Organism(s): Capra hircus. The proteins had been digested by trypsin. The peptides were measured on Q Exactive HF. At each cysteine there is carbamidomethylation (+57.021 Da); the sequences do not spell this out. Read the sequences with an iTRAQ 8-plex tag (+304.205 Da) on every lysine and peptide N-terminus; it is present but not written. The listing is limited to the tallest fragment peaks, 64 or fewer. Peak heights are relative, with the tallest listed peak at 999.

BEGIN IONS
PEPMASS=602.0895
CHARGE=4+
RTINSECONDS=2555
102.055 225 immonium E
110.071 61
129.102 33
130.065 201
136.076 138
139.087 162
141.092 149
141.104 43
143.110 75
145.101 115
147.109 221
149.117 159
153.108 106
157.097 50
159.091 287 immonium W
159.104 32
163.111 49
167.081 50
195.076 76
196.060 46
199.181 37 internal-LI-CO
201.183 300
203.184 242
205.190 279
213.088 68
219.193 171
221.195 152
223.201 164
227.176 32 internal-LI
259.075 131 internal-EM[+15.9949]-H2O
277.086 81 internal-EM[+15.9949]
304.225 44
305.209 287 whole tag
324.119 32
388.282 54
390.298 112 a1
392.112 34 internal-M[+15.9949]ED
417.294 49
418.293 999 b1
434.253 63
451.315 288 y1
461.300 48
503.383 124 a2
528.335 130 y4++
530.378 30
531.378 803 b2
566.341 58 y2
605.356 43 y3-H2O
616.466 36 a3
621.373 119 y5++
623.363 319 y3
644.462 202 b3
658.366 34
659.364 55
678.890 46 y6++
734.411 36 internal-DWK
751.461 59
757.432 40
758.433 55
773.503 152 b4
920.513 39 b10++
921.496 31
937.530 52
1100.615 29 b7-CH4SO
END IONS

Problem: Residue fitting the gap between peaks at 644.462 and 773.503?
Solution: gap=129.041; residue=glutamate (E); residue mass=129.043

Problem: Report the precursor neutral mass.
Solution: Take the m/z, subtract 1.00728, multiply what remains by 4, and you get 2404.329 Da.

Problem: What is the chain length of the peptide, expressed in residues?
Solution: 12 residues in total.

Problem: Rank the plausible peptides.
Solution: LLIEM[+15.9949]EDWKGDK (secure, 99%)

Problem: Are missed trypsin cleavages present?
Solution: Yes: after K9 (1 in all).

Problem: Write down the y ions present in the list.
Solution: y1, y2, y3, y4, y5 and y6.

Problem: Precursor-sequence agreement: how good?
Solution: That is an error of -6.3 ppm, since the calculated m/z is 602.0933.